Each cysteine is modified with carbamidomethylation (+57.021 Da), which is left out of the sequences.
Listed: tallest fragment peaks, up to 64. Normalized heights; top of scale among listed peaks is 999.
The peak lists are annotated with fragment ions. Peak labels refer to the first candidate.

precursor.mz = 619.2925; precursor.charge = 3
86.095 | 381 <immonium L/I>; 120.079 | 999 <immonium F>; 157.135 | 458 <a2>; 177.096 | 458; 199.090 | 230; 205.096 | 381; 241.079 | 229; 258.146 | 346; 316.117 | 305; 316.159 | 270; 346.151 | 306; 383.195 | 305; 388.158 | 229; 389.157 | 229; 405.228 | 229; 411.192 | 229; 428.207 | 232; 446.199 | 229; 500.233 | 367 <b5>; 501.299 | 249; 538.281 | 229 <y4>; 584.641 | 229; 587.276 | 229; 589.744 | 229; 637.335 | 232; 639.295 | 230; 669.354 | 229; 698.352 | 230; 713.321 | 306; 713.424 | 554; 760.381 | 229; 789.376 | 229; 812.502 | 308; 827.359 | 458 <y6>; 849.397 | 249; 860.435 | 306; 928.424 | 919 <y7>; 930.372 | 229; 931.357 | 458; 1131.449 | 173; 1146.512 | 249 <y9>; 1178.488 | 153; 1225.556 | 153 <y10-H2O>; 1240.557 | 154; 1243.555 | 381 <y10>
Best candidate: AIEEGIPAFTCEEYVK - fairly high
Matched intensity: 33%
From protein: Exosome complex exonuclease RRP44 (DIS3, Q9Y2L1)
Protein's organism: Homo sapiens
Order taken from the database: A1-G5, A8-F9, C11-E12, E13-K16

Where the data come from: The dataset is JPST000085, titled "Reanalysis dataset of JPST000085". Material from Homo sapiens was analysed. Sample details: strain: 585A1 induced pluripotent stem cell line; material: cells. The digesting enzyme was trypsin. Mass spectrometer used: TripleTOF 5600.